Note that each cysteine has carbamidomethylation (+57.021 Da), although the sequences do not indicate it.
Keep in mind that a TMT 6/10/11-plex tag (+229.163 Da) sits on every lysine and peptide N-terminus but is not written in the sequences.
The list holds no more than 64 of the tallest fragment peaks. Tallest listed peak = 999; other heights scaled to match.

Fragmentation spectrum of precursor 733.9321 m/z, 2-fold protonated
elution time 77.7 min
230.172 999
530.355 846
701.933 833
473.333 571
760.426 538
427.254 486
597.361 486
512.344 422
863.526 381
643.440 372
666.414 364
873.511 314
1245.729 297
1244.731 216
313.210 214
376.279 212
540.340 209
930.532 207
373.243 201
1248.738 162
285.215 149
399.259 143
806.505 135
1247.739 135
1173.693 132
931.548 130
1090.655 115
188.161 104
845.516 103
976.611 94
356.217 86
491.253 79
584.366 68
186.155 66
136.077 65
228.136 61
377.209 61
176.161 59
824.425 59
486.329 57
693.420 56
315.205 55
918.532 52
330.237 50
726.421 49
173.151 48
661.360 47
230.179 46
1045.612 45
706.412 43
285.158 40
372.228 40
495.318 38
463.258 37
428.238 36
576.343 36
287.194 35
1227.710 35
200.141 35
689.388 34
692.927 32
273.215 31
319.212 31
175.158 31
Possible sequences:
#1 M(+15.99)NIGYLGPK | 99%
PTMs: oxidation on M1; Molecular formula: C61[13C]8H113N13[15N]2O17S; Theoretical neutral mass: 1465.8369 Da; Error: +8.7 ppm; Share of listed intensity explained: 68%; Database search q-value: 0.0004; Protein: Prephenate dehydratase (pheA, B8G013); Protein positions: 2-10; Taxon: Desulfitobacterium hafniense
Ion assignments:
  136.08 Imm-Y
  230.17 cleaved tag
  285.16 internal-NIG
  376.28 y1
  377.21 b1
  427.25 b2-CH4SO
  463.26 a2
  473.33 y2
  491.25 b2
  512.34 y3-H2O
  530.36 y3
  540.34 b3-CH4SO
  576.34 a3
  597.36 b4-CH4SO
  643.44 y4
  661.36 b4
  701.93 precursor-CH4SO²⁺
  760.43 b5-CH4SO
  806.51 y5
  824.43 b5
  863.53 y6
  873.51 b6-CH4SO
  930.53 b7-CH4SO
  976.61 y7
  1090.66 y8

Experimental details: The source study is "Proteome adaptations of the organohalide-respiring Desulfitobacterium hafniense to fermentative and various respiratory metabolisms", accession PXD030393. Sample: Desulfitobacterium hafniense DCB-2. Sample conditions: strain: DCB-2; material: cells; extract: OFF-Gel peptide fraction; fraction: 12. Proteolysis was carried out with trypsin. Peptides were fragmented with HCD and the spectra were recorded on Orbitrap Fusion Lumos.